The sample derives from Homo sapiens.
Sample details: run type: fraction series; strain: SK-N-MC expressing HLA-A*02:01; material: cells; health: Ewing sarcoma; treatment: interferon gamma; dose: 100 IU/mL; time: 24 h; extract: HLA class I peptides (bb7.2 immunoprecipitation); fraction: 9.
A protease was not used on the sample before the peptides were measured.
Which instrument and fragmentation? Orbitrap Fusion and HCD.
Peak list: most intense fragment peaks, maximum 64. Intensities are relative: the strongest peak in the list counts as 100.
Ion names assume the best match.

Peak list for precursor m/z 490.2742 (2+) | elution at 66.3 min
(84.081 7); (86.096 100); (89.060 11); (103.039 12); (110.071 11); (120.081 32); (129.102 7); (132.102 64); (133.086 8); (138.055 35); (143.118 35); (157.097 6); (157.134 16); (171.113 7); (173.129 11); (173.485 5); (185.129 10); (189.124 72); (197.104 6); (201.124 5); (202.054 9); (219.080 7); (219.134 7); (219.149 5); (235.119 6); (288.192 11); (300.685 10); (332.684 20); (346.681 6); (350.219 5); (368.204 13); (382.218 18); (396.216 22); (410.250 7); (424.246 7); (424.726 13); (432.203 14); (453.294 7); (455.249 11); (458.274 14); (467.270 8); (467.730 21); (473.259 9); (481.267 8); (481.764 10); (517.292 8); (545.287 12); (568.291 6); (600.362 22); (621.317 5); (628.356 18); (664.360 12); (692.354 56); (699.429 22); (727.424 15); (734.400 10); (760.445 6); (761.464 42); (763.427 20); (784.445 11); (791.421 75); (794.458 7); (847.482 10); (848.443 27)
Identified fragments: y1 (132.102) | y2 (189.124) | y3 (288.192) | y7 (761.464) | b2 (219.080) | b4 (432.203) | b5 (545.287) | b6 (692.354) | b6^2 (346.681) | b7 (791.421) | b7^2 (396.216) | b8 (848.443) | b8^2 (424.726) | y2-H2O (171.113) | a5 (517.292) | a6 (664.360) | a7 (763.427) | parent-H2O^2 (481.267) | parent-NH3^2 (481.764) | int. VG-CO (129.102) | int. VG (157.097) | immonium L/I (86.096) | immonium F (120.081)
Candidates, best first:
#1 SMGRIFVGL, 50%
#2 AM(ox)GRIFVGL, 40%